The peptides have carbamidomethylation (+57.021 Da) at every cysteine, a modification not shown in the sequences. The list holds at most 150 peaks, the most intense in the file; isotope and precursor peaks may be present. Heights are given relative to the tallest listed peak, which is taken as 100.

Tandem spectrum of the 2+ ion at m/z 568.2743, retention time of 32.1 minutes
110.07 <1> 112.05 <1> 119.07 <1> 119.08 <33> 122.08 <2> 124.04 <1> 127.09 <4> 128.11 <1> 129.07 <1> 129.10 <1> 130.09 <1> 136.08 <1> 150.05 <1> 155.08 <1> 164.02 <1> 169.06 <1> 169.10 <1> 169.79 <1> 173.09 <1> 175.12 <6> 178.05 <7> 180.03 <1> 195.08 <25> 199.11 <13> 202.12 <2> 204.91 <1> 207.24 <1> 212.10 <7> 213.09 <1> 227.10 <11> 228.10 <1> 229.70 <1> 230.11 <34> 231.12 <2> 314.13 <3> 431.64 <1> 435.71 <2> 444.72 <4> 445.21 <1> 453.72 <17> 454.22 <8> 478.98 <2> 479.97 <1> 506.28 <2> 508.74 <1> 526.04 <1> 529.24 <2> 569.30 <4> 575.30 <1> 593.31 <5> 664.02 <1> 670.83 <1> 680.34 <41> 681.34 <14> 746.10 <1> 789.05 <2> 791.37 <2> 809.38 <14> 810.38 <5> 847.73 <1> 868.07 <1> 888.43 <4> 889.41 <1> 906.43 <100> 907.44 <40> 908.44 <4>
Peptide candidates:
* TQPESSSMLR (prob. 99%)
Modified residues: none; Theoretical neutral mass: 1134.5339 Da; Intensity explained: 76%; Bond coverage: 6 of 9; Organism: Homo sapiens; Observed mass: 1134.534 Da; Order not shown by the fragments: T1-Q2, S7-L9
Annotation: y1 = 175.12, y4 = 506.28, y5 = 593.31, y6 = 680.34, y7 = 809.38, y8 = 906.43, y8++ = 453.72, b2 = 230.11, y5-H2O = 575.30, y7-H2O = 791.37, y8-H2O = 888.43, y8-NH3 = 889.41, y8-H2O++ = 444.72, y9-H2O++ = 508.74, b2-H2O = 212.10, b2-NH3 = 213.09, a2 = 202.12, int(PE-CO) = 199.11, int(PE) = 227.10, int(PES) = 314.13, int(PE) iso1 = 228.10, b2 iso1 = 231.12, y8-H2O++ iso1 = 445.21, y8++ iso1 = 454.22, y6 iso1 = 681.34, y7 iso1 = 810.38, y8 iso1 = 907.44, y8 iso2 = 908.44

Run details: organism=Homo sapiens. Protease: trypsin. The fragmentation method was HCD.